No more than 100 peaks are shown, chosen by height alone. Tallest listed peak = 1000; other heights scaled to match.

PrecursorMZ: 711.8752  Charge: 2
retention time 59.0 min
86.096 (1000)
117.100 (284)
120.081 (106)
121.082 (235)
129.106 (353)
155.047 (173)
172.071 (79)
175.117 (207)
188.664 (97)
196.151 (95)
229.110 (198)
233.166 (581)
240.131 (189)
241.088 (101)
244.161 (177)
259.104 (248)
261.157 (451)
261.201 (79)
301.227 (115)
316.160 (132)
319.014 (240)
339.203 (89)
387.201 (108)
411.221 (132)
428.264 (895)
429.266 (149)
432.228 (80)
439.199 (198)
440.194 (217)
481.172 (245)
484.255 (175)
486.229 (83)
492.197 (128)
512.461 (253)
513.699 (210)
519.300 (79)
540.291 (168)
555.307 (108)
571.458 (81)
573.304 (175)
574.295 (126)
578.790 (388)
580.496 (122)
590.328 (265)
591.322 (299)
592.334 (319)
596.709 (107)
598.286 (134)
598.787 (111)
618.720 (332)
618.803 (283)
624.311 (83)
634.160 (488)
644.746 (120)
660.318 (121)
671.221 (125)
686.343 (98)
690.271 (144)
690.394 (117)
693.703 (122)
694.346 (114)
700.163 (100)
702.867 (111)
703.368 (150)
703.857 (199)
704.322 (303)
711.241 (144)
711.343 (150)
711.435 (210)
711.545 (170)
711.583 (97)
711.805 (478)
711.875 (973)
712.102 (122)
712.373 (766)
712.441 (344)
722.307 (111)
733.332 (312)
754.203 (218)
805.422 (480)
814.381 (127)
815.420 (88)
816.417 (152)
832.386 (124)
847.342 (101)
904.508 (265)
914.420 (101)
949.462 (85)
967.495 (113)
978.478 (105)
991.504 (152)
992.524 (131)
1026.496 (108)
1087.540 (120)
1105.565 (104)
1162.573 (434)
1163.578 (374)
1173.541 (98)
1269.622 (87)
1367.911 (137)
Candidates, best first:
1) FLGNSVDVYPVGR (confidence 0.99)
Modified residues: none
Formula: C65H99N17O19
Theoretical neutral mass: 1421.7303 Da
Bonds covered: 8 of 12
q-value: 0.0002
Precursor neutral mass: 1421.736 Da
Ions assigned:
175.117  y1
428.264  y4
591.322  y5
690.394  y6
805.422  y7
991.504  y9
1105.565  y10
1162.573  y11
261.157  b2
432.228  b4
574.295  y5-NH3
1087.540  y10-H2O
233.166  a2
702.867  p-H2O^2
703.368  p-NH3^2
711.875  p^2
259.104  internal GNS
86.096  immonium L/I
120.081  immonium F
429.266  y4 isotope
712.373  p^2 isotope
1163.578  y11 isotope

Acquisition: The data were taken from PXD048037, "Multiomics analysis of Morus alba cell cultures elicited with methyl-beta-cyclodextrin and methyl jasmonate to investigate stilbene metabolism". Material from Morus alba was analysed. Experimental condition: material: suspension culture cells; extract: total protein, phenol extraction, tryptic digest; treatment: control (unelicited); time: 24 h. Proteins were cut into peptides with trypsin. The spectra come from 6550 iFunnel Q-TOF LC/MS, and fragmentation was by CID.